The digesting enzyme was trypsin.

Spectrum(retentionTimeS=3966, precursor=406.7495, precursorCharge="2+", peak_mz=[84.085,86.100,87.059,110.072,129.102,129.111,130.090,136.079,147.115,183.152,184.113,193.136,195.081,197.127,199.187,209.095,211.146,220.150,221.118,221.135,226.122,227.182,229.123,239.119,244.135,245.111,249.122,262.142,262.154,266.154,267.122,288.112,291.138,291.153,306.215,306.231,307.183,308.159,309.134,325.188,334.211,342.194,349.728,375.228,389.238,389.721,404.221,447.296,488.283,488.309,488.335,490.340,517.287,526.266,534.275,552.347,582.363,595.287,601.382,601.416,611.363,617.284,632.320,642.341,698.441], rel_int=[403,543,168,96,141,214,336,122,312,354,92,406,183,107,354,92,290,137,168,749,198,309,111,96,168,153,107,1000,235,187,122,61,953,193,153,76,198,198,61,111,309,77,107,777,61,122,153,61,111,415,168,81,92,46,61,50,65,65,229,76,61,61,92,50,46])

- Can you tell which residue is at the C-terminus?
  Lysine, symbol K.

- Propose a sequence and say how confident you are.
  NPLLIDK [very likely, 85%] / NPILLDK [long shot, 5%] / NPLIIDK [long shot, 5%]
Mass alone cannot separate the I and L versions.

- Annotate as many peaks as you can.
  147.115 y1, 262.142 y2, 375.228 y3, 488.309 y4, 601.382 y5, 698.441 y6, 349.728 y6(2+), 325.188 b3, 129.102 y1-H2O, 245.111 y2-NH3, 308.159 b3-NH3

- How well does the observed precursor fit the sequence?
  Referenced to the computed m/z of 406.7475, the error is +5.0 ppm.

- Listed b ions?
  b3.

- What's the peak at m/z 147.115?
  The ion at m/z 147.115 is y1, corresponding to the last residue (K), charge 1+.

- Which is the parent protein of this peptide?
  Carbamoyl phosphate synthase large chain (carB, O25577, Helicobacter pylori), residues 750 to 756.